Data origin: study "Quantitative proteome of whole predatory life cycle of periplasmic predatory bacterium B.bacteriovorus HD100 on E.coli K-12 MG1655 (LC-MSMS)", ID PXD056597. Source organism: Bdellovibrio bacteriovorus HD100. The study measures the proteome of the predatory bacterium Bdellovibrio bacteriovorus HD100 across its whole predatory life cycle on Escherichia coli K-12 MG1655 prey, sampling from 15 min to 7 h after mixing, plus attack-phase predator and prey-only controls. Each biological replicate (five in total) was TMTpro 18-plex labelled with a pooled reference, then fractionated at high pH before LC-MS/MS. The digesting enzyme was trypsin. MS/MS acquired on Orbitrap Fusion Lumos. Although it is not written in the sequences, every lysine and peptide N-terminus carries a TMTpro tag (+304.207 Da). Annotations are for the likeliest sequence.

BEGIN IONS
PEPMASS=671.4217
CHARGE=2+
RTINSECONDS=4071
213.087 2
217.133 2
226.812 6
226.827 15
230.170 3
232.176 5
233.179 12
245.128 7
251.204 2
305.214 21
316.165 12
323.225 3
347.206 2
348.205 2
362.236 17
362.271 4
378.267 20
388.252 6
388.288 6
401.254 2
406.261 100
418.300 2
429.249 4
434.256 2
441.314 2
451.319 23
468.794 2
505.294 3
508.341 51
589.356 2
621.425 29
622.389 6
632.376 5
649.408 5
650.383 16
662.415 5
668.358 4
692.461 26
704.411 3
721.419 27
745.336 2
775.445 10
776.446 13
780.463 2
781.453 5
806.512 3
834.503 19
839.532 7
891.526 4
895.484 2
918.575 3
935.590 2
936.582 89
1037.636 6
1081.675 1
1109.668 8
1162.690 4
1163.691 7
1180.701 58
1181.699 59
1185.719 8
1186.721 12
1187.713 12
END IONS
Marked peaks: 406.261 [b1] | 936.582 [y6] | 508.341 [y2] | 621.425 [y3] | 721.419 [b4] | 692.461 [y4] | 451.319 [y1] | 305.214 [whole tag] | 378.267 [a1] | 834.503 [b5] | 650.383 [b3] | 316.165 [PFA internal] | 245.128 [PF internal] | 839.532 [y5] | 622.389 [a3] | 662.415 [precursor-18^2] | 632.376 [b3-18] | 891.526 [b6] | 429.249 [PFAL internal] | 806.512 [a5] | 217.133 [PF-28 internal] | 468.794 [y6^2]
Interpretation: TPFALGK (very strong)
PTMs: only the fixed ones
Molecular formula: C51[13C]14H106N10[15N]4O15
Theoretical neutral mass: 1340.8313 Da
Precursor error: -1.8 ppm
Matched intensity: 60%
Bonds covered: 6 of 6
Protein match: Uncharacterized protein (Bd3133, Q6MIM1)
Position in protein: 113-119
Species: Bdellovibrio bacteriovorus
Neutral mass: 1340.829 Da
Order not shown by the fragments: none